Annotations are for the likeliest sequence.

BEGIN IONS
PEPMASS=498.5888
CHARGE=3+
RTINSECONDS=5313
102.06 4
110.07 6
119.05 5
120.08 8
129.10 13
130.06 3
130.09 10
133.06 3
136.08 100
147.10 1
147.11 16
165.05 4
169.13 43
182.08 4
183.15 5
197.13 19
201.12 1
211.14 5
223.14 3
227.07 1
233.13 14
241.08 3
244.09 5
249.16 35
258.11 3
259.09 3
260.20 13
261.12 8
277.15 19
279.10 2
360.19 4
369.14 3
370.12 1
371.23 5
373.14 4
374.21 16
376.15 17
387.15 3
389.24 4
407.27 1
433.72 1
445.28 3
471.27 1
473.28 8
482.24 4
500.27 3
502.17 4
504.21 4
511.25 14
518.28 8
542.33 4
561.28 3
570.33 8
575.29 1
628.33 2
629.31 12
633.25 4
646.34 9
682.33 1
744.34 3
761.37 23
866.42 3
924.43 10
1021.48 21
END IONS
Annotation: y1 +K (147.11) | y2 +L (260.20) | y3 +E (389.24) | y4 +E (518.28) | y5 +Q (646.34) | y6 +D (761.37) | y7 +Y (924.43) | y8 +P (1021.48) | y8(2+) (511.25) | b2 +IY (277.15) | b3 +P (374.21) | b4 +V (473.28) | b5 +P (570.33) | y1-18 (129.10) | y1-17 (130.09) | y3-18 (371.23) | y4-18 (500.27) | y5-18 (628.33) | y5-17 (629.31) | y6-17 (744.34) | a2 (249.16) | a4 (445.28) | a5 (542.33) | internal PV-28 (169.13) | internal PV (197.13) | internal YP-28 (233.13) | internal EE-18 (241.08) | internal DQ (244.09) | internal QE (258.11) | internal EE (259.09) | internal YP (261.12) | internal YD (279.10) | internal YPV (360.19) | internal QEE-18 (369.14) | internal DQE (373.14) | internal PYD (376.15) | internal QEE (387.15) | internal DQEE (502.17) | internal PYDQ (504.21) | internal PYDQE (633.25) | Imm-E (102.06) | Imm-Y (136.08)
Sequence: IYPVPYDQEELK (near certain)
Calculated monoisotopic mass: 1492.7450 Da; Precursor mass error: -0.3 ppm; Share of listed intensity explained: 88%; Bond coverage: 10 of 11; Protein match: UDP-glucuronosyltransferase 1A6 (UGT1A6, P19224); Protein positions: 77-88; Organism: Homo sapiens; Stretches of unproven order: I1-Y2

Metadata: The specimen is from Homo sapiens. Sample conditions: method: Q Exactive, LC-MS/MS. The proteins underwent trypsin digestion. The peptide ions were fragmented by HCD.